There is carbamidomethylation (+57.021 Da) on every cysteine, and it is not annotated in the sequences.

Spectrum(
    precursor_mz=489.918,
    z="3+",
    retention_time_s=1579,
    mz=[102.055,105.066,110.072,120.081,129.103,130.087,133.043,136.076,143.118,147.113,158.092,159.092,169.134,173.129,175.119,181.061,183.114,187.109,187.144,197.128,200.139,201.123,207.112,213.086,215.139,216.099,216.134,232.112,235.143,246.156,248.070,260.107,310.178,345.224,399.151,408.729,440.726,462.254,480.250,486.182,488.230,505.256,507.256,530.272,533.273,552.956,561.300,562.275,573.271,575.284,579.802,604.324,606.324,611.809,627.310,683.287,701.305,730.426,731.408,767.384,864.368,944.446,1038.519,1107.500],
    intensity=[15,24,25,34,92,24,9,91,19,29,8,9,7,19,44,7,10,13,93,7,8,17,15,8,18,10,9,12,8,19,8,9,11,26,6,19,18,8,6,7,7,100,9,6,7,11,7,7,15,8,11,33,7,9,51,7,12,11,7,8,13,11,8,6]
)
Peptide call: TLSQDEGRGTLYK
Conf.: 99%
Lower-ranked matches: nothing close
Elemental formula: C62H102N18O23; Calculated monoisotopic mass: 1466.7365 Da; Share of listed intensity explained: 40%; Protein match: Pleckstrin homology domain-containing family A member 5 (PLEKHA5, Q9HAU0); Position in protein: 615-627; Neutral mass: 1466.732 Da; Stretches of unproven order: T1-L2, S3-Q4, E6-G9, T10-L11
Peak identities: 147.11: y1, 310.18: y2, 462.25: y8 2+, 1038.52: y9, 627.31: y11 2+, 215.14: b2, 944.45: b9, 579.80: b11 2+, 129.10: y1-H2O, 130.09: y1-NH3, 575.28: y10-NH3 2+, 197.13: b2-H2O, 187.14: a2, 102.06: imm(E), 136.08: imm(Y)
Probably mixed in: SKPDEGSYVCVAR [z=3] - 175.12: y1, 216.13: b2, 246.16: y2, 345.22: y3, 505.26: y4, 604.32: y5, 767.38: y6

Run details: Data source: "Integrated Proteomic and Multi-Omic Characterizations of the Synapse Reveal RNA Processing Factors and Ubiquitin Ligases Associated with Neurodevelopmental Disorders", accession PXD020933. Species in the dataset: Homo sapiens and Mus musculus. The sample: strain: hiPSC-derived induced neurons; material: induced neurons; time: 3 weeks; extract: postsynaptic density fraction. The enzyme used for digestion was trypsin. The mass spectrometer used was Q Exactive, with HCD as the fragmentation method.